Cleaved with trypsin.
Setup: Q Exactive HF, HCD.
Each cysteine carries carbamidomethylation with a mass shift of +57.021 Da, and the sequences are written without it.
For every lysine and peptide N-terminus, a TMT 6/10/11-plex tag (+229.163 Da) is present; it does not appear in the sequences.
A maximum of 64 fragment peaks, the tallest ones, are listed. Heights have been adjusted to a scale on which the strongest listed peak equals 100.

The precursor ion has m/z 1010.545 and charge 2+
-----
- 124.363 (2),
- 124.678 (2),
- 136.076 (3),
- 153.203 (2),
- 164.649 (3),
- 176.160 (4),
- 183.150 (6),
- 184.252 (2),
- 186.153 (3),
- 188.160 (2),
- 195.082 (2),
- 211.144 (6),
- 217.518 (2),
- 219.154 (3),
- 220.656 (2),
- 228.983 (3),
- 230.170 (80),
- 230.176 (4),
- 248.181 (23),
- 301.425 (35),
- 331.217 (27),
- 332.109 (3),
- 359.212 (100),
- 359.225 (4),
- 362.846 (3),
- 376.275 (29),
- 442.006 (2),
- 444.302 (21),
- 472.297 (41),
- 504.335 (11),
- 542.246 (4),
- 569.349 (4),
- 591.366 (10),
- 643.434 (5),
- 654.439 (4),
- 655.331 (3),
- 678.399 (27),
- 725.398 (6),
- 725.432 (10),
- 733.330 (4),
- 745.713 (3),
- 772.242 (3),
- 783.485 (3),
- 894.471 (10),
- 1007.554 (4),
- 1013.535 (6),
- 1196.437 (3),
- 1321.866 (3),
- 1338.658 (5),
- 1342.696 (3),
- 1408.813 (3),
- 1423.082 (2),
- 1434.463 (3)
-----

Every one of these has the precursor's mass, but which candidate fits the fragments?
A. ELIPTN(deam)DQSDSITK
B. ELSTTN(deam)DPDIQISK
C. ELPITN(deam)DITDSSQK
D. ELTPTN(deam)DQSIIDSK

C
Matched b and y fragment ions: 7 for A, 3 for B, 13 for C and 3 for D.

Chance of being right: 95%
Labelled peaks: 376.28 y1, 504.34 y2, 591.37 y3, 678.40 y4, 894.47 y6, 1007.55 y7, 1338.66 y10, 359.21 b1, 472.30 b2, 569.35 b3, 783.49 b5, 1013.54 b7, 1342.70 b10, 331.22 a1, 444.30 a2, 183.15 LP-CO internal, 211.14 LP internal, 332.11 TN(deam)D internal, 542.25 PITN(deam)D internal, 655.33 PITN(deam)DI internal, 230.17 whole tag